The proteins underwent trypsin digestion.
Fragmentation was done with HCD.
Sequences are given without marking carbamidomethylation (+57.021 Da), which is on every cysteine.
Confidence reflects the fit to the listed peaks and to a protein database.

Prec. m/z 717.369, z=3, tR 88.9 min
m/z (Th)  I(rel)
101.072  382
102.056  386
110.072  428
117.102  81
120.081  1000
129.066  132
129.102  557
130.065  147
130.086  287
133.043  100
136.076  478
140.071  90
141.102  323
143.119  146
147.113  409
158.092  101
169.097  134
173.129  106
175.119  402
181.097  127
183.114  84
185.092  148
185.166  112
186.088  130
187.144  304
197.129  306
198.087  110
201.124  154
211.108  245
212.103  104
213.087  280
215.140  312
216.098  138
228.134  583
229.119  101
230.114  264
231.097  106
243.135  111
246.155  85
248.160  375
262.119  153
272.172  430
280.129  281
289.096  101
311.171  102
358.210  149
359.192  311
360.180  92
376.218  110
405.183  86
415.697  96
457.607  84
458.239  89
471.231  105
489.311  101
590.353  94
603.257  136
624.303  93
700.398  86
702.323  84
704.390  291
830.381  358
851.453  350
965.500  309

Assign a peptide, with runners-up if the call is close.
- [Carbamyl]-IQEKCQLEINFNTLQTK (prob. 0.99)

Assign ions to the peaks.
imm Q 101.072 | imm E 102.056 | imm F 120.081 | a1+ 129.102 | y1-NH3+ 130.086 | imm C(cam) 133.043 | y1+ 147.113 | y2+ 248.160 | y3-H2O+ 358.210 | y3-NH3+ 359.192 | y3+ 376.218 | b6++ 415.697 | y4+ 489.311 | y5+ 590.353 | b5+ 702.323 | y6+ 704.390 | b6+ 830.381 | y7+ 851.453 | y8+ 965.500

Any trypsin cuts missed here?
It contains 1, located after K4.

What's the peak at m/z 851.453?
The peak at m/z 851.453 comes from y7+, that is, the last 7 residues (FNTLQTK), charge 1+.

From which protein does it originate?
Alpha-actinin-3 (ACTN3, Q08043), residues 342 to 358.